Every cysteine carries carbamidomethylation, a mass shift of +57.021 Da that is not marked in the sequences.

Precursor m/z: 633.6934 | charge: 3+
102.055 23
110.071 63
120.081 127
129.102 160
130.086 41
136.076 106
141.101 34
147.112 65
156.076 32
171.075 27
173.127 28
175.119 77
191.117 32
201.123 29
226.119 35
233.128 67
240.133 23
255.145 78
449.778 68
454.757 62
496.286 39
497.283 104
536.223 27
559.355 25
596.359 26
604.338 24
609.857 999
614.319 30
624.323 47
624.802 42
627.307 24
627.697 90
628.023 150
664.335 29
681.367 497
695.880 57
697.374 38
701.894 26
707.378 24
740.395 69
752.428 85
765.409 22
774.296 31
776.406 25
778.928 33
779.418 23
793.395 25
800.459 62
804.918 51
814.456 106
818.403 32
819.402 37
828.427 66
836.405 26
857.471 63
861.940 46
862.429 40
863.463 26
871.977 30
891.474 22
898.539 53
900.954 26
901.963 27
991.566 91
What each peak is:
141.10	a2
175.12	y1
226.12	internal-PGA
240.13	b3
255.15	y2-NH3
454.76	b9++
496.29	y10++
497.28	y5
596.36	y6
609.86	y12++
627.70	parent-H2O+++
628.02	parent-NH3+++
664.34	b7-NH3
681.37	b7
695.88	y14++
701.89	b14++
707.38	y7-NH3
752.43	y15++
778.93	b16++
814.46	b17++
857.47	y17-NH3++
891.47	b9-NH3
991.57	y10
Match: APARLGDARPGLQVPGAPR
Confidence in the match: high, 99%
Next best: none
Modified residues: none | Molecular formula: C82H139N29O23 | Mass error: -0.8 ppm | Share of listed intensity explained: 60% | Bond coverage: 10 of 18 | Precursor neutral mass: 1898.058 Da

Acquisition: The sample: run type: standard. Note that fragmentation was by HCD. No biological sample was used; the peptides were synthesised.